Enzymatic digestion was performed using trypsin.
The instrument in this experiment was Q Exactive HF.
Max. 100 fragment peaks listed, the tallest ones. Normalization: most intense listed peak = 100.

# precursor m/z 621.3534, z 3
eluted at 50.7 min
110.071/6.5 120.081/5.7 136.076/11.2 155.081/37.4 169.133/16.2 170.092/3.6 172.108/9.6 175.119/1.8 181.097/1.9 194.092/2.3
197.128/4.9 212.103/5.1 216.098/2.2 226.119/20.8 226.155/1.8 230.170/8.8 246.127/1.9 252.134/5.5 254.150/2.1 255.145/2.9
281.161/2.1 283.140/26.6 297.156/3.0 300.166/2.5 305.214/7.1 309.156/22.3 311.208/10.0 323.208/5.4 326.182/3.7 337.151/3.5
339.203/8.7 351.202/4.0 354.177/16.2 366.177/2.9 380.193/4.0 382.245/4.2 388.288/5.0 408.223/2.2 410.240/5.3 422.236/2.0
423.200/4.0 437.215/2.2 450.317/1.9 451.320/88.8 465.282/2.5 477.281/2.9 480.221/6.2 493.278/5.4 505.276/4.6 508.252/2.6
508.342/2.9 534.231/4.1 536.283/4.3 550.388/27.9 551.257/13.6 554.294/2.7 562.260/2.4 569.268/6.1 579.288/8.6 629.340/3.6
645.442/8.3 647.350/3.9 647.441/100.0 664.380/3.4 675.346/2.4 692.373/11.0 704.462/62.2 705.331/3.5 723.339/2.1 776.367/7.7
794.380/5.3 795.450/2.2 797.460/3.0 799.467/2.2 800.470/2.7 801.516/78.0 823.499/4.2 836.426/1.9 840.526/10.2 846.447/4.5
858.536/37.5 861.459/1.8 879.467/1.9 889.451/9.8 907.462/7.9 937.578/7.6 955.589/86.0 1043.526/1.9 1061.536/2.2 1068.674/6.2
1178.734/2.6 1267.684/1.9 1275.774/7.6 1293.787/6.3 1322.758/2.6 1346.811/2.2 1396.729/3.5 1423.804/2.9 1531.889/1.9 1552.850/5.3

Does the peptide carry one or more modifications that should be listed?
Yes, the following: a TMTpro tag on K18.

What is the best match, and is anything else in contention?
GGTPGQAPGALPGPGPVK[TMTpro] - 99%

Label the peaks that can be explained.
155.081 -> internal-PG; 169.133 -> internal-PV-CO; 197.128 -> internal-PV; 212.103 -> internal-GPG; 216.098 -> b3; 226.119 -> internal-APG; 252.134 -> internal-PGP; 254.150 -> internal-GPV; 283.140 -> internal-PGQ; 297.156 -> internal-QAP; 305.214 -> whole tag; 309.156 -> internal-PGPG; 339.203 -> internal-PGAL; 351.202 -> internal-PGPV; 354.177 -> internal-PGQA; 451.320 -> y1; 480.221 -> b6-H2O; 493.278 -> internal-PGALPG; 505.276 -> internal-PGPGPV; 508.252 -> internal-PGQAPG; 550.388 -> y2; 551.257 -> b7-H2O; 569.268 -> b7; 647.441 -> y3; 704.462 -> y4; 705.331 -> b9-H2O; 723.339 -> b9; 776.367 -> b10-H2O; 794.380 -> b10; 801.516 -> y5; 858.536 -> y6; 879.467 -> a11; 889.451 -> b11-H2O; 907.462 -> b11; 955.589 -> y7; 1043.526 -> b13-H2O; 1061.536 -> b13; 1068.674 -> y8; 1293.787 -> y11

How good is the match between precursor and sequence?
Theoretical m/z 621.3534; mass error +0.1 ppm.